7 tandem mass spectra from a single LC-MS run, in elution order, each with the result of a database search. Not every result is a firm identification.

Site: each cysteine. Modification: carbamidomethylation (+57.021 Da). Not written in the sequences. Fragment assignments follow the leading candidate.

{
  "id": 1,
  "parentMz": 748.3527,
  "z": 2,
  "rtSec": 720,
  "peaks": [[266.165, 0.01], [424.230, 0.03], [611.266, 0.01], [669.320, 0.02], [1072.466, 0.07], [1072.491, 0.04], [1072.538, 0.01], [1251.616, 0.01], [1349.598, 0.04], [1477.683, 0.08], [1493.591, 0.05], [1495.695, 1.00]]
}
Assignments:
mz,ion
424.23,b4
611.27,b10^2
669.32,y10^2
1072.47,y8
1349.60,b11
1495.70,prec
Peptide candidates:
1. ASHKPTY(ph)ENLQK (65%)
2. ASHKPT(ph)YENLQK (20%)
Source protein: ADP-ribose glycohydrolase OARD1 (OARD1, Q9Y530)
Species: Homo sapiens

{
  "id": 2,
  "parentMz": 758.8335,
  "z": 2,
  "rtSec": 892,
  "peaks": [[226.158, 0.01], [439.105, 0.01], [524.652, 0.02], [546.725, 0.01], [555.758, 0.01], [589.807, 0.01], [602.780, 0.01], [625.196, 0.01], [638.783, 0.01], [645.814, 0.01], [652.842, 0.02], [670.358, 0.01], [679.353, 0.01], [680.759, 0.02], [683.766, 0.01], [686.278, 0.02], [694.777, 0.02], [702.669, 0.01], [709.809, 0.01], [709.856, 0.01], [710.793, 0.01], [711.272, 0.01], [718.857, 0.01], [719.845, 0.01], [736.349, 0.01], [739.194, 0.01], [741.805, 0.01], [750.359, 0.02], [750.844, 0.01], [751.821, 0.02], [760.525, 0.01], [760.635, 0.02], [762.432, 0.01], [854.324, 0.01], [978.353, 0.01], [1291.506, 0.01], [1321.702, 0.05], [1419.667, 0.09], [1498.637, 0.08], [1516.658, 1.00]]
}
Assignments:
mz,ion
226.16,b2
686.28,y11-NH3^2
694.78,y11^2
709.86,prec-H3PO4^2
1291.51,y10
1516.66,prec
Peptide candidates:
1. KPESEGY(ph)LQEEK (50%)
2. KPES(ph)EGYLQEEK (10%)

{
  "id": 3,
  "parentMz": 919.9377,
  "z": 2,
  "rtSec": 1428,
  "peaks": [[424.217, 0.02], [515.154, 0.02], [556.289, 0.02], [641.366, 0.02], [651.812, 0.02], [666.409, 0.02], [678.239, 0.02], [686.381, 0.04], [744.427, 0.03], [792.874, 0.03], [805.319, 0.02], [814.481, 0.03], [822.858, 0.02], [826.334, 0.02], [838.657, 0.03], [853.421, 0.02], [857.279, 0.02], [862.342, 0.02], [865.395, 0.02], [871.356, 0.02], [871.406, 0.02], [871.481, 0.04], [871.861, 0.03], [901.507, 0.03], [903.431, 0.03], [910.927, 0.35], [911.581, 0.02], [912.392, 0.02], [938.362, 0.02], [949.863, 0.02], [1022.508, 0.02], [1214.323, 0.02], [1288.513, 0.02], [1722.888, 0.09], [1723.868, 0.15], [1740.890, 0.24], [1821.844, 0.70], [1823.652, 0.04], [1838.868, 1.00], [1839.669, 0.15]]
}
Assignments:
mz,ion
686.38,y6
805.32,b8-H2O
814.48,y7
901.51,y8
910.93,prec-H2O^2
938.36,b9
1838.87,prec
Peptide candidates:
1. QQSIAGS(ph)ADSKPIDVSR (30%)
2. QQS(ph)IAGSADSKPIDVSR (25%)

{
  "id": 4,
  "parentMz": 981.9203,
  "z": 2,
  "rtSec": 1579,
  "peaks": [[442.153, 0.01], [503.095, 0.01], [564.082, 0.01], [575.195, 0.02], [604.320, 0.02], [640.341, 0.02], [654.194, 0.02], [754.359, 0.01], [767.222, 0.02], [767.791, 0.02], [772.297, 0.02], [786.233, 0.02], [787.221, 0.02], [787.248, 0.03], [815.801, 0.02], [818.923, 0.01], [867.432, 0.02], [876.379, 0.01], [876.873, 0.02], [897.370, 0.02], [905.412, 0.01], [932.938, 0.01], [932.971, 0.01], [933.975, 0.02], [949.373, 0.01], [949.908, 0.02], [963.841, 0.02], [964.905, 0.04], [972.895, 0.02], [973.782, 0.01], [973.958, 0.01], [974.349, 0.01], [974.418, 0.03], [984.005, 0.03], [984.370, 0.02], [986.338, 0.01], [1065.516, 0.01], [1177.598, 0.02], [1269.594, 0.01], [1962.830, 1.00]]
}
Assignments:
mz,ion
442.15,b4
754.36,y7
786.23,b6
867.43,y8
876.38,y15^2
876.87,y15^2 iso1
932.94,prec-H3PO4^2
1177.60,y11
1962.83,prec
Peptide candidates:
1. NPDDY(ph)TPVNIDGAHAQR (80%)
2. NPDDYT(ph)PVNIDGAHAQR (10%)
Source protein: Deubiquitinating protein VCPIP1 (VCPIP1, Q96JH7)
Species: Homo sapiens

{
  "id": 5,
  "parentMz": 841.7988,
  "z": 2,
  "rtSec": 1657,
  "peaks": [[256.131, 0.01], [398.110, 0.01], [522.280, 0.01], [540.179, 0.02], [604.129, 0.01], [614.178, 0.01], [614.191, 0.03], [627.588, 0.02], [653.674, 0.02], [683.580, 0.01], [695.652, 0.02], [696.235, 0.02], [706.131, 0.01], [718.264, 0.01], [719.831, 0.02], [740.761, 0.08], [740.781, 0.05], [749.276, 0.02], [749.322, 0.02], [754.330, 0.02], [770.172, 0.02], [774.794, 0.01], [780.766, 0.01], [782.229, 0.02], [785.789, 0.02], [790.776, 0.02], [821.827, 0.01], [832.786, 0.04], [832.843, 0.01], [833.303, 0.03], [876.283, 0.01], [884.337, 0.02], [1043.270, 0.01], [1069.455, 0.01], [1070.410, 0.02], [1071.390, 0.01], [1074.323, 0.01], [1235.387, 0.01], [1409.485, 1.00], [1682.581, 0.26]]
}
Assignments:
mz,ion
256.13,internal SAP
398.11,internal PY(ph)G
614.19,b5
696.24,y10-H2O^2
740.76,y11^2
782.23,b7-H2O
832.79,prec-H2O^2
1043.27,b8
1409.49,y10
1682.58,prec
Peptide candidates:
1. DSAPY(ph)GEY(ph)GSWYK (80%)
2. DSAPY(ph)GEYGSWY(ph)K (5%)
Source protein: Kinesin light chain 2 (KLC2, Q9H0B6)
Species: Homo sapiens

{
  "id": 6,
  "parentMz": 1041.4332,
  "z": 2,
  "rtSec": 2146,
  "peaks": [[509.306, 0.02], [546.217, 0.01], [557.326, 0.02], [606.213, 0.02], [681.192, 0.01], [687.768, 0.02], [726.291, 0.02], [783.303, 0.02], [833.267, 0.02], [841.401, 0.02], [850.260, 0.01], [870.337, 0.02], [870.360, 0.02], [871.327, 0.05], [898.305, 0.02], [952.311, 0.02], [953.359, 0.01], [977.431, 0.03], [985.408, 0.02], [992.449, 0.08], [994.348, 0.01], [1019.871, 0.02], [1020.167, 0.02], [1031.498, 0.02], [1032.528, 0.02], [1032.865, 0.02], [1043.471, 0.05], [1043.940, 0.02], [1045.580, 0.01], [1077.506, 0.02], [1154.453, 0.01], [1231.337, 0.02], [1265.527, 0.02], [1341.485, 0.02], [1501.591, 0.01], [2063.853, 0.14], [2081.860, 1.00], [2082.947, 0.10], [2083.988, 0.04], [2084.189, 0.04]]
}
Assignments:
mz,ion
606.21,y4
870.34,y6
953.36,y7-H3PO4
992.45,prec-H3PO4^2
2081.86,prec
Peptide candidates:
1. EVIKPYDWT(ph)YTTDY(ph)K (20%)
2. EVIKPY(ph)DWTYTTDY(ph)K (15%)
3. EVIKPY(ph)DWTYTT(ph)DYK (5%)

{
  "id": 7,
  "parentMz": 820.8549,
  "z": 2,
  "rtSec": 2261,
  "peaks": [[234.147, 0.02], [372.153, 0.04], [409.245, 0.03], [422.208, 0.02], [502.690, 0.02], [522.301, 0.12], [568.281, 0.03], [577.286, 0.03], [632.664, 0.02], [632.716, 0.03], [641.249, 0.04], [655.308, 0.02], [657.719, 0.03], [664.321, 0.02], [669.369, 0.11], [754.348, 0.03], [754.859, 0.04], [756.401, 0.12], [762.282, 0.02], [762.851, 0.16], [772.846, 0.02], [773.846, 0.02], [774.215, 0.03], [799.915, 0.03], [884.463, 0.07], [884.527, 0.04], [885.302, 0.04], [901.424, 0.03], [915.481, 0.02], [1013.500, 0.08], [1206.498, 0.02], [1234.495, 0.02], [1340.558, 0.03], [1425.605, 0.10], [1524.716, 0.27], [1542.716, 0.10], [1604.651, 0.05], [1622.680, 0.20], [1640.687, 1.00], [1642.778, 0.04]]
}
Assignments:
mz,ion
372.15,b4-H2O
522.30,y4
577.29,y10-H3PO4^2
664.32,y12-H3PO4^2
669.37,y5
756.40,y6
884.46,y7
885.30,b8
1013.50,y8
1425.61,y12
1640.69,prec
Peptide candidates:
1. SQSSS(ph)AEQSFLFSR (65%)
2. SQSS(ph)SAEQSFLFSR (20%)
3. SQS(ph)SSAEQSFLFSR (10%)
Source protein: Mitotic spindle assembly checkpoint protein MAD1 (MAD1L1, Q9Y6D9)
Species: Homo sapiens

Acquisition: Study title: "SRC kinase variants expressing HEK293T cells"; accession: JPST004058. The specimen is from Homo sapiens. Protein cleavage by trypsin.